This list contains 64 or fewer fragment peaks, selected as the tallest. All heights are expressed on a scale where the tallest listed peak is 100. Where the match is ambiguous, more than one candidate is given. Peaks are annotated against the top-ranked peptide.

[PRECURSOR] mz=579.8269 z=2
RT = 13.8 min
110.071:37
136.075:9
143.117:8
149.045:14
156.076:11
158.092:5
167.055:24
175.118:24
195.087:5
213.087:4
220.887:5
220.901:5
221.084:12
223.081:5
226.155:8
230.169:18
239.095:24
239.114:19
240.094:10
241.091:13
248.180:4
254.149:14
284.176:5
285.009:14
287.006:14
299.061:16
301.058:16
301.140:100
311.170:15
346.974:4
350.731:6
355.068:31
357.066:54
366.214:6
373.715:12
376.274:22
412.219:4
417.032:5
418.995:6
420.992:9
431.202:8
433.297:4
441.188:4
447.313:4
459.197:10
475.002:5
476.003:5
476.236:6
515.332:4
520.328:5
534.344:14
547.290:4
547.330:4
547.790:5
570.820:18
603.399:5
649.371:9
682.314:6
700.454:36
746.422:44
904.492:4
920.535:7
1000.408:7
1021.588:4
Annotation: y1 +K[TMT6plex] at 376.274; y4 +GGI at 603.399; y5 +P at 700.454; y5 2+ at 350.731; y7 +GY at 920.535; y8 +T at 1021.588; b2 +HT at 239.114; b4 +GY at 459.197; b4-H2O at 441.188; a4 at 431.202; precursor-H2O 2+ at 570.820; immonium H at 110.071; immonium Y at 136.075; intact tag at 230.169
Likeliest peptide: HTGYPGGIK[TMT6plex]
Est. probability: 0.98
Molecular formula: C50[13C]4H84N13[15N]O14
Calculated mass: 1157.6396 Da
Error: -0.3 ppm
Intensity explained: 24%
Cleavages seen: 5 of 8
Observed mass: 1157.639 Da
Order not shown by the fragments: G3-Y4, G6-I8

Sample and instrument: Sample: Oceanidesulfovibrio marinus. Experimental condition: run type: fraction series; strain: CS1; material: cells. Enzyme used for proteolysis: trypsin. Instrument and fragmentation method: Q Exactive Plus, HCD.